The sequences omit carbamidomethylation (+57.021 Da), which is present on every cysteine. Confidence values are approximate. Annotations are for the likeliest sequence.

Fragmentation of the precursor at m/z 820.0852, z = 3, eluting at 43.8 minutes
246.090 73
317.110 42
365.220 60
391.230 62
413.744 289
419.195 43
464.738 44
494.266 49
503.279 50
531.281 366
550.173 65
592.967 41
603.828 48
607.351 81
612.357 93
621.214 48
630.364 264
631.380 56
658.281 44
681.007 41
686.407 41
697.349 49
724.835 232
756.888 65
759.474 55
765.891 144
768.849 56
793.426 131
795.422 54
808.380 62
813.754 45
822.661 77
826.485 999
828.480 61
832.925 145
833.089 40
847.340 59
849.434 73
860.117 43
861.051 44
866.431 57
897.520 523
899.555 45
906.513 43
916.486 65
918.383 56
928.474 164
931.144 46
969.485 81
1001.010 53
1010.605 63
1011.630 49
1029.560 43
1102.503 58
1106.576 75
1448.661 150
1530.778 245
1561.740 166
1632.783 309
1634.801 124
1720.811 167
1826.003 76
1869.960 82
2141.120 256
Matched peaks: 826.485 = y(8) | 897.520 = y(9) | 531.281 = b(5) | 1632.783 = b(16) | 413.744 = y(8)++ | 630.364 = y(6) | 724.835 = b(14)++ | 1561.740 = b(15) | 1448.661 = b(14) | 1010.605 = y(10) | 391.230 = y(3) | 808.380 = b(16)-NH3++ | 365.220 = y(7)++ | 697.349 = b(7)-H2O
Sequences that fit:
1. SSDKIPSLFGDDDALAPVPAAPFK | very likely, 90%
Modified residues: none | Molecular formula: C112H172N26O36 | Monoisotopic mass: 2457.2428 Da | Matched intensity: 49% | Cleavages seen: 7 of 23 | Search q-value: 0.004 | From protein: DNA topoisomerase 4 subunit B (parE, O54479) | Position in protein: 3-26 | Taxon: Caulobacter vibrioides | Neutral mass: 2457.234 Da | Order not shown by the fragments: S1-I5, P6-A14, P19-A21, P22-K24

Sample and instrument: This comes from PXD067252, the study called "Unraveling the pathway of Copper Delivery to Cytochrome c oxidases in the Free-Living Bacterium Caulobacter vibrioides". Species of origin: Caulobacter vibrioides NA1000. Cleavage enzyme: trypsin. The mass spectrometer used for acquisition was timsTOF Pro.